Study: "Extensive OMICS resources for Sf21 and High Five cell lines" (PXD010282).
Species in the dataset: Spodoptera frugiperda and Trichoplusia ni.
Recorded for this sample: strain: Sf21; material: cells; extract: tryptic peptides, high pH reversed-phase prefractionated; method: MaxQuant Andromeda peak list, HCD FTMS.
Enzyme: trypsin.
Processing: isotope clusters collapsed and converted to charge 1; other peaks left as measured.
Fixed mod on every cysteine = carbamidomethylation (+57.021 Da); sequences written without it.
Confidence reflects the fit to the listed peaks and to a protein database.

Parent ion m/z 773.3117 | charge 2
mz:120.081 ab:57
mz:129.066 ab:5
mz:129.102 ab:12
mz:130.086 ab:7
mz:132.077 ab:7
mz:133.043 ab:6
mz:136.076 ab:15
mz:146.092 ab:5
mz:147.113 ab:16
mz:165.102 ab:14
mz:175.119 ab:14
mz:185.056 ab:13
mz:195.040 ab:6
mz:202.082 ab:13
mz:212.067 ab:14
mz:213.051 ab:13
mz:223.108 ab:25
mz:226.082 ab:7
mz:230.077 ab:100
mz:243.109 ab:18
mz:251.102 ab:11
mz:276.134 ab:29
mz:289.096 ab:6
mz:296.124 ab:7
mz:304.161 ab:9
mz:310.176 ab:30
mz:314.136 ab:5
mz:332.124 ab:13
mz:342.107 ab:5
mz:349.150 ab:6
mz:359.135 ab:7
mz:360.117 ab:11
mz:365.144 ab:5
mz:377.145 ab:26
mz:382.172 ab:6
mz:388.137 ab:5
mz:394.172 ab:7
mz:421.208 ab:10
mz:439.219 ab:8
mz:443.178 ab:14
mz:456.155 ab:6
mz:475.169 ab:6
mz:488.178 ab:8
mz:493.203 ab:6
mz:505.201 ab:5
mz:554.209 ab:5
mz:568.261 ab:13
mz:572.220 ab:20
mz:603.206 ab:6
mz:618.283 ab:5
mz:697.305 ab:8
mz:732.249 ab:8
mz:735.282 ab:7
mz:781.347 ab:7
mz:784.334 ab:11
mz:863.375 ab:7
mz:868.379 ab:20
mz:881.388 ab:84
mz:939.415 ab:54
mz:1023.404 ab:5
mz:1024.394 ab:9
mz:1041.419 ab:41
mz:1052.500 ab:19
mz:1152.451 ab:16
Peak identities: 147.113: y1, 310.176: y2, 439.219: y3, 568.261: y4, 697.305: y5, 784.334: y6, 881.388: y7, 1041.419: y8, 230.077: b2, 377.145: b3, 505.201: b4, 129.102: y1-H2O, 130.086: y1-NH3, 421.208: y3-H2O, 863.375: y7-H2O, 1023.404: y8-H2O, 1024.394: y8-NH3, 1152.451: y9-NH3, 212.067: b2-H2O, 213.051: b2-NH3, 359.135: b3-H2O, 360.117: b3-NH3, 488.178: b4-NH3, 202.082: a2, 349.150: a3, 276.134: internal FQ, 289.096: internal QC, 296.124: internal PSE-H2O, 314.136: internal PSE, 388.137: internal EEE, 443.178: internal PSEE, 475.169: internal SEEE, 572.220: internal PSEEE, 735.282: internal PSEEEY, 120.081: immonium F, 133.043: immonium C(cam), 136.076: immonium Y
Proposed sequence: DNFQCPSEEEYK
Confidence in the match: 0.99
Calculated mass: 1544.6089 Da | Error: -0.1 ppm | Measured neutral mass: 1544.609 Da | Order not fixed by the main ion series: D1-N2